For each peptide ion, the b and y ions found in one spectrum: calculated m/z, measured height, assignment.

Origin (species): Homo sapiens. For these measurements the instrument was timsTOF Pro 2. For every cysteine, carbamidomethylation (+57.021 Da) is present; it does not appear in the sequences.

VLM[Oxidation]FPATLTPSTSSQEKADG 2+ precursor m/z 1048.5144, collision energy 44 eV
360.195 [74.9] [b(3)]
507.264 [76.1] [b(4)]
776.401 [95.5] [b(7)]
889.485 [100.0] [b(8)]
990.533 [73.5] [b(9)]
1106.496 [51.0] [y(11)]
1207.544 [62.6] [y(12)]

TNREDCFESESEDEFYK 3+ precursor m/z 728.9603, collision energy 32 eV
372.199 [30.5] [b(3)]
388.653 [38.2] [b(6) 2+]
462.187 [62.6] [b(7) 2+]
501.242 [16.1] [b(4)]
526.709 [100.0] [b(8) 2+]
567.235 [41.9] [y(9) 2+]
570.225 [47.4] [b(9) 2+]
586.287 [44.8] [y(4)]
616.269 [19.5] [b(5)]
634.746 [61.2] [b(10) 2+]
678.262 [26.7] [b(11) 2+]
701.314 [64.1] [y(5)]
776.299 [26.7] [b(6)]
830.357 [28.4] [y(6)]
917.389 [87.1] [y(7)]
923.368 [54.9] [b(7)]
1046.431 [14.7] [y(8)]
1052.410 [35.4] [b(8)]
1133.463 [20.1] [y(9)]
1139.442 [17.8] [b(9)]
1262.506 [41.9] [y(10)]
1268.485 [25.9] [b(10)]

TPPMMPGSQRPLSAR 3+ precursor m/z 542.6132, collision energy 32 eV
446.272 [10.3] [y(4)]
534.799 [84.1] [y(10) 2+]
543.325 [32.6] [y(5)]
600.319 [27.2] [y(11) 2+]
647.326 [20.0] [b(12) 2+]
665.840 [34.1] [y(12) 2+]
699.426 [18.8] [y(6)]
714.366 [100.0] [y(13) 2+]
762.892 [14.5] [y(14) 2+]
1068.591 [12.5] [y(10)]